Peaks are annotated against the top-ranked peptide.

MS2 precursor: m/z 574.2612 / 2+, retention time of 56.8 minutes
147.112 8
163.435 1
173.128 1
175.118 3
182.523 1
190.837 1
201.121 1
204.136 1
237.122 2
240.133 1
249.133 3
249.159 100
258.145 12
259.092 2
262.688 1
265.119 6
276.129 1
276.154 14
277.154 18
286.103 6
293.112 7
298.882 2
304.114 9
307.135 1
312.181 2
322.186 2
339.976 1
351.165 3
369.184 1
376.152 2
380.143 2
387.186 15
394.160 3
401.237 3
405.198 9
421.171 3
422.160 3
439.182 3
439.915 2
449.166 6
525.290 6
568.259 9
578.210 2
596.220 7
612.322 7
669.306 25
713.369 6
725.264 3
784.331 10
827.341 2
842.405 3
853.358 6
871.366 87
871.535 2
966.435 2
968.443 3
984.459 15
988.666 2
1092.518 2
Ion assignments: 249.159 (a_2), 871.366 (y_7), 669.306 (y_5), 277.154 (b_2), 984.459 (y_8), 387.186 (y_3-18), 276.154 (y_2), 258.145 (y_2-18), 784.331 (y_6), 304.114 (internal-SDT), 568.259 (y_4), 405.198 (y_3), 147.112 (y_1), 293.112 (internal-YE), 853.358 (y_7-18), 265.119 (internal-TY), 286.103 (internal-SDT-18), 394.160 (internal-TYE), 237.122 (internal-TY-28), 966.435 (y_8-18), 259.092 (internal-EE), 380.143 (internal-DTY), 376.152 (internal-TYE-18), 173.128 (internal-LS-28), 201.121 (internal-LS)
Assignment: YLSDTYEEK, 0.99
Modifications: none
Formula: C51H74N10O20
Precursor mass error: -0.2 ppm
Matched intensity: 80%
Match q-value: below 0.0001
Measured neutral mass: 1146.508 Da
Residues the ladder does not order: none

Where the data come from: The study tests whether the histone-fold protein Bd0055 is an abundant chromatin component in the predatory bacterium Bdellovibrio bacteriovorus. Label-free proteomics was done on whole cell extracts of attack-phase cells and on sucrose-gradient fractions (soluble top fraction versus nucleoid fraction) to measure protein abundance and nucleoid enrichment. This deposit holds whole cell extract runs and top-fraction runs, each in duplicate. Experimental condition: organism: Bdellovibrio bacteriovorus; material: cells; extract: whole cell extract; method: Q Exactive, HCD, 120 min gradient. Protein digestion was performed with trypsin. Method used for fragmentation: HCD.